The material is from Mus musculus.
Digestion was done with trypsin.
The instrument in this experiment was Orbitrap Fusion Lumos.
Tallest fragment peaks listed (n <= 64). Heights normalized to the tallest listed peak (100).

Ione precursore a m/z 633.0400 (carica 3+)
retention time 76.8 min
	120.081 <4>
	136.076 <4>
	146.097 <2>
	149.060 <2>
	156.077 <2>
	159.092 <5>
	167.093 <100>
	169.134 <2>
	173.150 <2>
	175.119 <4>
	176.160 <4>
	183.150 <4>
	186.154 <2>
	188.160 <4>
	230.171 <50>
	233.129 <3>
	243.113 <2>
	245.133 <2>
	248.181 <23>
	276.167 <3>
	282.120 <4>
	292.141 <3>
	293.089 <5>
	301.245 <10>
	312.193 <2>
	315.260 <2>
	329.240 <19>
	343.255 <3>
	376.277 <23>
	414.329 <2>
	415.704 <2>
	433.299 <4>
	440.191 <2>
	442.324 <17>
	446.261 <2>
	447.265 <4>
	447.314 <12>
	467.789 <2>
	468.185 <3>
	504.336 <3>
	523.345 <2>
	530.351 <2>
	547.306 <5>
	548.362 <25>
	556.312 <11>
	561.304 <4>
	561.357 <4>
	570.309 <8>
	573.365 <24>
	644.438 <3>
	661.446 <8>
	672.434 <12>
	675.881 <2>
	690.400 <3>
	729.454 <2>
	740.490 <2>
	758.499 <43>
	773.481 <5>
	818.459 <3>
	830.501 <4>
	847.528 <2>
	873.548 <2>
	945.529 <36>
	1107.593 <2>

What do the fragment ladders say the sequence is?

The precursor at m/z 633.0400, charge 3+, has a neutral mass of 1896.098 Da.

y series (read from the C-terminus; start 19.018, water plus a proton):
y1 376.277: +357.259 = K(+229.16)
y2 447.314: +71.037 = A
y3 548.362: +101.048 = T
y4 661.446: +113.084 = L/I
y5 758.499: +97.053 = P
How far from the last y ion to MH+? 1138.61 = a gap, left open

Stepping through the b ions from the N-terminus, beginning from a proton (1.007):
b1 329.240: +328.233 = V with the terminal +229.16
b2 442.324: +113.084 = L/I
b3 573.365: +131.041 = M
b4 672.434: +99.069 = V
b5 773.481: +101.047 = T
b6 830.501: +57.020 = G
b7 945.529: +115.028 = D

Across the two ladders, b 945.529 to the complement of y 758.499: 194.08 = H(+57.02)

The peptide matched here is (+229.16)-VIMVTGDH(+57.02)PITAK(+229.16); its mass is calculated as 1896.091 Da. The steps do not tell L from I, so the letters chosen there are not shown by the ladders.

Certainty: very likely
Annotated peaks: {"intact tag": 230.171, "IM internal": 245.133, "H(+57.02)P internal": 292.141, "a1+": 301.245, "PIT internal": 312.193, "b1+": 329.240, "y1+": 376.277, "a2+": 414.329, "b2+": 442.324, "y2+": 447.314, "y6-H2O++": 467.789, "TGDH(+57.02) internal": 468.185, "y3-H2O+": 530.351, "y3+": 548.362, "b8-H2O++": 561.304, "b8++": 570.309, "b3+": 573.365, "a4+": 644.438, "y4+": 661.446, "b4+": 672.434, "y5-H2O+": 740.490, "y5+": 758.499, "b5+": 773.481, "b6+": 830.501, "b7+": 945.529, "y8-NH3+": 1107.593}